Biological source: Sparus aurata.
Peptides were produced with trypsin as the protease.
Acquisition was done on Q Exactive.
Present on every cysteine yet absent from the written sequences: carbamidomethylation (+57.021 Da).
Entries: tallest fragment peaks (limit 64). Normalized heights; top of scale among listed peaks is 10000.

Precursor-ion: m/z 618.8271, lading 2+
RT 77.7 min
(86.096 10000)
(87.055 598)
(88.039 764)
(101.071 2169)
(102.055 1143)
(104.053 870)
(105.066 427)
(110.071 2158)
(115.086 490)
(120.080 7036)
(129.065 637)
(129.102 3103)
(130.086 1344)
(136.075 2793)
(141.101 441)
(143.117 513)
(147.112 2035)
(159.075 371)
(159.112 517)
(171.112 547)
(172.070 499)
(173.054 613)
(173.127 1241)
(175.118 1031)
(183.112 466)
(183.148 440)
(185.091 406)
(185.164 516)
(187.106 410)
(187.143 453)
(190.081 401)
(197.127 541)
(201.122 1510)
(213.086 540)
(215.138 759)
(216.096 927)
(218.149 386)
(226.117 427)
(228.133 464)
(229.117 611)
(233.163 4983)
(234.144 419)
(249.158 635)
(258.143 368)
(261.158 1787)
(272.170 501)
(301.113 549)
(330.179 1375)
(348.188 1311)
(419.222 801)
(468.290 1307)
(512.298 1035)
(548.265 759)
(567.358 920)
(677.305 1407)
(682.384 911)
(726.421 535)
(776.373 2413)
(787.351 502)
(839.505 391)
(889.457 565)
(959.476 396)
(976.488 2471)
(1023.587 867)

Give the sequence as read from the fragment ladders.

With a charge of 2+, the precursor at m/z 618.8271 amounts to 1235.640 Da as a neutral molecule.

y ladder as read from the C-terminus, with water plus a proton (19.018) as the base:
y1 147.112: +128.094 = K
y2 234.144: +87.032 = S
y4 419.222: +185.078 = possibly A + N, or G + Q
y5 548.265: +129.043 = E
y6 677.305: +129.040 = E
y7 776.373: +99.068 = V
y9 976.488: +200.115 = possibly L/I + S, or T + V
Intact peptide (MH+) less the final y ion: 260.16 = possibly F + L/I

b series, reading in from the N-terminus, initial value a proton (1.007):
b2 261.158: +260.151 = possibly F + L/I
b3 348.188: +87.030 = S
b(n) 889.457: +541.269 = an open gap
Whole peptide (MH+, less water) minus the last b ion: 329.18 = an open gap

From b 348.188, y 776.373 and the neutral mass: 113.09 = L/I
From b 889.457, y 419.222 and the neutral mass: 71.02 = A
From b 889.457, y 234.144 and the neutral mass: 114.05 = N

The steps fix [260.151 Da]SLVEEANSK, where a mass stands for residues that they leave open. L = Leu or Ile.

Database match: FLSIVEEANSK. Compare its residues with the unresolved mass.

- FL: calculated 260.152, observed 260.151
The whole peptide comes to 1235.640 Da, against 1235.640 measured.

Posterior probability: 99%
Fragment ions:
m/z 147.112: y1
m/z 234.144: y2
m/z 419.222: y4
m/z 548.265: y5
m/z 677.305: y6
m/z 776.373: y7
m/z 976.488: y9
m/z 261.158: b2
m/z 348.188: b3
m/z 889.457: b8
m/z 129.102: y1-H2O
m/z 130.086: y1-NH3
m/z 330.179: b3-H2O
m/z 233.163: a2
m/z 173.127: int LS-CO
m/z 183.112: int LS-H2O
m/z 201.122: int LS
m/z 229.117: int VE
m/z 86.096: L/I immonium
m/z 87.055: N immonium
m/z 102.055: E immonium
m/z 120.080: F immonium
Likely interfering peptide: DGQQSVTNPSLTHLISR (3+), giving b2 173.054, y1 175.118, b3 301.113, y6 726.421, y7 839.505, y9 1023.587